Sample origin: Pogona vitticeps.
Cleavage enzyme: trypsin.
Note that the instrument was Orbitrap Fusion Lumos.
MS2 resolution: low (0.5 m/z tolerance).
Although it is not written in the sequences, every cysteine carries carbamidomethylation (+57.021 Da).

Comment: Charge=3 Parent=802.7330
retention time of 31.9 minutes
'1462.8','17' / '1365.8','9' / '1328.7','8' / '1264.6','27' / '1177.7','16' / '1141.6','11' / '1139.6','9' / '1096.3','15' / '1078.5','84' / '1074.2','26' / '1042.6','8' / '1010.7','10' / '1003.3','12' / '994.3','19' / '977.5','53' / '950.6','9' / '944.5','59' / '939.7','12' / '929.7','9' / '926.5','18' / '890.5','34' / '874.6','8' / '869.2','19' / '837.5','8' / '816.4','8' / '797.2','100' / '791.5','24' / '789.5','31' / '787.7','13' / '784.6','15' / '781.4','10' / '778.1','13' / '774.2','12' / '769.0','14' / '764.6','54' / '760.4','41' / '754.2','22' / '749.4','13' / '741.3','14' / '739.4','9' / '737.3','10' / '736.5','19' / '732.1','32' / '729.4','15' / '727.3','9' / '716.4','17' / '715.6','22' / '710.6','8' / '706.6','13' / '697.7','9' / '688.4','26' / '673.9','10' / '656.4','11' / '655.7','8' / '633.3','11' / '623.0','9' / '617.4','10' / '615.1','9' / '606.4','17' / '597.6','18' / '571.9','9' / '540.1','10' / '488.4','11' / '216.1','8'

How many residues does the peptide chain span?
The peptide has 24 residues.

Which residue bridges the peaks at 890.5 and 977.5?
Spacing 87.0 -> serine (S), residue mass 87.0.

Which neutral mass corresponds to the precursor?
Evaluating 3 × (m/z − 1.00728) gives 2405.177 Da.

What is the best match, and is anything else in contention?
SQNAKEASQPTSVTSTTAEAGGKR, confident

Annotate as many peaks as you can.
1078.5 = y11; 944.5 = b9; 977.5 = y10; 890.5 = y9; 732.1 = y15++; 789.5 = y8; 1264.6 = y13; 688.4 = y7; 715.6 = b14++; 926.5 = b9-H2O; 1462.8 = y15; 606.4 = b12-H2O++; 1177.7 = y12; 1096.3 = y22++; 729.4 = b7; 706.6 = b14-H2O++; 939.7 = y19++; 488.4 = y5; 633.3 = y13++; 617.4 = y6; 1365.8 = y14; 571.9 = b11++; 1328.7 = b13; 816.4 = b8; 216.1 = b2; 655.7 = b13-H2O++

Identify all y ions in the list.
y5, y6, y7, y8, y9, y10, y11, y12, y13, y14, y15, y19 and y22.

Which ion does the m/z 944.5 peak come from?
m/z 944.5 corresponds to b9, i.e. the first 9 residues (SQNAKEASQ), charge 1+.

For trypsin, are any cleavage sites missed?
2 missed: after K5 and K23.